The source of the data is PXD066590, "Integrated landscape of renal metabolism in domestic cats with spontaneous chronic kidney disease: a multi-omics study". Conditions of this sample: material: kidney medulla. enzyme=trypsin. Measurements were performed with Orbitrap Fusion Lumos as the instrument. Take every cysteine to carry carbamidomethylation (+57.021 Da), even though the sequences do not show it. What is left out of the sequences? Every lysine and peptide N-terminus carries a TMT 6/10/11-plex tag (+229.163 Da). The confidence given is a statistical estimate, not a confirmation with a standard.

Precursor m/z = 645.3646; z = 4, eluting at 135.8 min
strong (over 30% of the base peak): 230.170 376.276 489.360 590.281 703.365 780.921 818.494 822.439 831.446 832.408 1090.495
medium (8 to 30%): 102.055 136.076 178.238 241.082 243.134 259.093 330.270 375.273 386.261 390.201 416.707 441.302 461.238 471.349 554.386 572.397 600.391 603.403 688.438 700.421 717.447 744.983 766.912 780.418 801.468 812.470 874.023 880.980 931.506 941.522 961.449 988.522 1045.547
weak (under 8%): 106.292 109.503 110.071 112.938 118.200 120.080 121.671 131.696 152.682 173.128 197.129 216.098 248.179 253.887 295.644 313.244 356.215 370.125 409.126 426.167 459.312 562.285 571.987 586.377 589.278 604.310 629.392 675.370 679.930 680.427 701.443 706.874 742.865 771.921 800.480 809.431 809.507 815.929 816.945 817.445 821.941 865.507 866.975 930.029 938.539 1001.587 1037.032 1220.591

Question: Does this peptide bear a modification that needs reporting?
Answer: No, none to report.

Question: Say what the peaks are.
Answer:
102.055	imm(E)
216.098	TN internal
230.170	cleaved tag
241.082	EE-H2O internal
243.134	EL internal
259.093	EE internal
376.276	y1+
390.201	b1+
441.302	KT-H2O internal
459.312	KT internal
461.238	b2+
471.349	y2-H2O+
489.360	y2+
554.386	LKT-H2O internal
562.285	a3+
572.397	LKT internal
586.377	y3-NH3+
590.281	b3+
600.391	ELK internal
603.403	y3+
675.370	a4+
679.930	y8-NH3++
680.427	y8-NH3++ 13C
688.438	y8++
700.421	y4-NH3+
701.443	ELKT internal
703.365	b4+
717.447	y4+
744.983	y9++
771.921	b9-H2O++
780.921	b9++
800.480	y5-H2O+
801.468	y5-NH3+
809.507	y10++
818.494	y5+
822.439	b10-H2O++
831.446	b10++
832.408	b5+
865.507	y11-NH3++
874.023	y11++
880.980	b11++
930.029	y12-NH3++
931.506	b12++
938.539	y12++
961.449	b6+
988.522	b13++
1001.587	y7-NH3+
1037.032	b14-NH3++
1045.547	b14++
1090.495	b7+

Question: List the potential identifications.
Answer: CAELEEELKTVTNNLK - secure

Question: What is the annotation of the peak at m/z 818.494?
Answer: m/z 818.494 = y5+; the last 5 residues (TNNLK), charge 1+.

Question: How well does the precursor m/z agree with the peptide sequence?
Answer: Theoretical m/z 645.3646; mass error 0.0 ppm.

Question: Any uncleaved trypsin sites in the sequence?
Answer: Count: 1. Location: after K9.

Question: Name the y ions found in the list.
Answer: y1, y2, y3, y4, y5, y8, y9, y10, y11 and y12.